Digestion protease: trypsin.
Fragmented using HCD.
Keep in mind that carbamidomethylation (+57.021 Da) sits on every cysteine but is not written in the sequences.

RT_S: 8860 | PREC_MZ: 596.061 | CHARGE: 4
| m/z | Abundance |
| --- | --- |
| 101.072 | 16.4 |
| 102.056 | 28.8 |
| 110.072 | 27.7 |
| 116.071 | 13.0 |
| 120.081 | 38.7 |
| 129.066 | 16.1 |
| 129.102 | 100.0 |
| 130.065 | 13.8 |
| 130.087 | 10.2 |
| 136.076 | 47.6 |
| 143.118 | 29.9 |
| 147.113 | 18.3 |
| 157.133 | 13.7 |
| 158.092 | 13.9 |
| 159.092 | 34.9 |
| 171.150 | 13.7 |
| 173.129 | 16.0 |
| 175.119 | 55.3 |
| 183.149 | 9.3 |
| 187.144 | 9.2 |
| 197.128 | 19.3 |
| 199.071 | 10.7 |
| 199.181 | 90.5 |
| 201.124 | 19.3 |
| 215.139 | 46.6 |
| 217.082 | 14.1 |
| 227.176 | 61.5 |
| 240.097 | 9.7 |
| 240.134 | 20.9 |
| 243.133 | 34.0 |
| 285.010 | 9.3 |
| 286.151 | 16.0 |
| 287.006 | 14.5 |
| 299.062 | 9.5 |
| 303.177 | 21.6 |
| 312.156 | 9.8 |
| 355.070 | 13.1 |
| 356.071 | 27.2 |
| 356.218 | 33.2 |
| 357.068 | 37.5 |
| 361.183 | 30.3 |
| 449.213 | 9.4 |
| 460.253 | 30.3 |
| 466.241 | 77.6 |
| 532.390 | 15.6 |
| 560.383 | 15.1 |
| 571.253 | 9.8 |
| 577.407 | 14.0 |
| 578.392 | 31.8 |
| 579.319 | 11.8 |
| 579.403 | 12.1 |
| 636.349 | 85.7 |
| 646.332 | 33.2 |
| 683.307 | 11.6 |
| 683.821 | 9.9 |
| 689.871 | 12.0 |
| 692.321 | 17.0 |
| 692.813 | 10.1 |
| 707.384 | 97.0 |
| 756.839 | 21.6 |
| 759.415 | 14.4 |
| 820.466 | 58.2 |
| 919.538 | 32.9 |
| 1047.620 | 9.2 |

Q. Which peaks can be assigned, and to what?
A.
175.119,y1
303.177,y2
466.241,y3
579.319,y4
636.349,y5
707.384,y6
820.466,y7
919.538,y8
689.871,y12^2+
460.253,y12^3+
227.176,b2
356.218,b3
158.092,y1-NH3
286.151,y2-NH3
449.213,y3-NH3
199.181,a2
129.066,AG internal
173.129,LS-CO internal
199.071,SE-H2O internal
201.124,LS internal
215.139,LE-CO internal
217.082,SE internal
243.133,LE internal
101.072,Q immonium
102.056,E immonium
136.076,Y immonium

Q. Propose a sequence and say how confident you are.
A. ILELSGSSSEDSEKVIAGLYQR
Est. probability: 99%
Competing matches: n/a